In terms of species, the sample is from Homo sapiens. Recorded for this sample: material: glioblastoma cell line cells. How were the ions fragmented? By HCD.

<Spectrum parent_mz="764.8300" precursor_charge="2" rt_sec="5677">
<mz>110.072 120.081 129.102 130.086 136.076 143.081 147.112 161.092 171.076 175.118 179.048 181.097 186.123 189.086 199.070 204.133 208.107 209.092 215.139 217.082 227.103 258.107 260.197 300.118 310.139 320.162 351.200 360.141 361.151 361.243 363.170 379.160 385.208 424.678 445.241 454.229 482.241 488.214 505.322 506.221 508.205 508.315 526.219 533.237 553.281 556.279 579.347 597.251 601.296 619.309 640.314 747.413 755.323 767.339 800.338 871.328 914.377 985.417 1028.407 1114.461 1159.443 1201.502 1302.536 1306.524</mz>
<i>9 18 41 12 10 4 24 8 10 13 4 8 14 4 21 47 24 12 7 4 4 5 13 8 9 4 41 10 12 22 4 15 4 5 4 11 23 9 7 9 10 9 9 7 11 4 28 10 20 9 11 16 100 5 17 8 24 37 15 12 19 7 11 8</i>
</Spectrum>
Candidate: QPTSEANC(+57.02)SAMFGK via the M+1 peak (highly likely)
PTMs: carbamidomethylation on C8; Source protein: Sister chromatid cohesion protein PDS5 homolog A (PDS5A, Q29RF7); Residues: 525-538; Neutral mass: 1527.645 Da (M+1 peak)
Explained peaks:
  120.08 imm F
  129.10 y1-18
  130.09 y1-17
  147.11 y1
  161.09 int(TS-28)
  171.08 int(TS-18)
  186.12 y2-18
  189.09 int(TS)
  199.07 int(SE-18)
  204.13 y2
  208.11 b2-18
  209.09 b2-17
  217.08 int(SE)
  310.14 b3-17
  351.20 y3
  482.24 y4
  553.28 y5
  597.25 b6-17
  640.31 y6
  755.32 precursor-18(2+)
  800.34 y7
  871.33 b8-17
  914.38 y8
  985.42 y9
  1028.41 b10-18
  1114.46 y10
  1159.44 b11-18
  1201.50 y11
  1302.54 y12
  1306.52 b12-18